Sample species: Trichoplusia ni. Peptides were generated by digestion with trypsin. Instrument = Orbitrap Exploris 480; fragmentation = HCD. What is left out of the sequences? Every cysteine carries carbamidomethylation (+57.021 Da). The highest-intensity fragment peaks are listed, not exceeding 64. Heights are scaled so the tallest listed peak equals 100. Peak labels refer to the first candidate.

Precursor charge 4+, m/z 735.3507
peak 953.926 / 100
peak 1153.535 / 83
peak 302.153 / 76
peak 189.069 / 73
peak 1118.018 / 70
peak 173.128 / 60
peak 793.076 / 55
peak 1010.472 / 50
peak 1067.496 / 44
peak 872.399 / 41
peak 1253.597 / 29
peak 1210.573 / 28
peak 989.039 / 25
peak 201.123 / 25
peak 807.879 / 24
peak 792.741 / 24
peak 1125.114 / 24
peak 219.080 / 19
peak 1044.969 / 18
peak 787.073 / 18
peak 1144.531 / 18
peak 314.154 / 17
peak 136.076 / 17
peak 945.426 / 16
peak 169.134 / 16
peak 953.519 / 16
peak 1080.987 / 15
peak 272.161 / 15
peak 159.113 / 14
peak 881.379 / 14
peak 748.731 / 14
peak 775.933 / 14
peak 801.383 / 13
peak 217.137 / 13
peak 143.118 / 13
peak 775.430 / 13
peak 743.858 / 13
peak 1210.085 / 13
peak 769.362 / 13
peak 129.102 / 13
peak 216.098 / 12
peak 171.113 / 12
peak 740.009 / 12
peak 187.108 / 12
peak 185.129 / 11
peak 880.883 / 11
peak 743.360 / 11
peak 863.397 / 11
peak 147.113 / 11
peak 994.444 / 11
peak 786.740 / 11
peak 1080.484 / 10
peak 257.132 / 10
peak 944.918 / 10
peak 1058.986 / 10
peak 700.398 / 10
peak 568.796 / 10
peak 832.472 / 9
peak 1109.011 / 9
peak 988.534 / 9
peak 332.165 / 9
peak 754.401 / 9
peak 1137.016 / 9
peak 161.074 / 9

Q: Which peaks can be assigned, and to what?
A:
mz,ion
129.102,y1-H2O+
136.076,Y immonium
143.118,int. GL-CO
147.113,y1+
161.074,a2+
171.113,int. GL
173.128,int. SL-CO
185.129,int. LA
189.069,b2+
201.123,int. SL
216.098,int. TN
219.080,int. MS
272.161,int. SLA
302.153,b3+
314.154,int. LMS-H2O
332.165,int. LMS
568.796,y9++
743.360,y12++
743.858,y12++ isotope
769.362,y19+++
807.879,y13++
863.397,y14-H2O++
872.399,y14++
944.918,y15-H2O++
945.426,y15-NH3++
953.926,y15++
1010.472,y16++
1058.986,y17-NH3++
1067.496,y17++
1109.011,y18-H2O++
1118.018,y18++
1144.531,y19-H2O++
1153.535,y19++
1210.085,y20++
1253.597,y21++

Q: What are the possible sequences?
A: MGLMSLATNLYEEYADREARQFSDK
ID confidence: high

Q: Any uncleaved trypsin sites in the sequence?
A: 2 in total, after R17 and R20.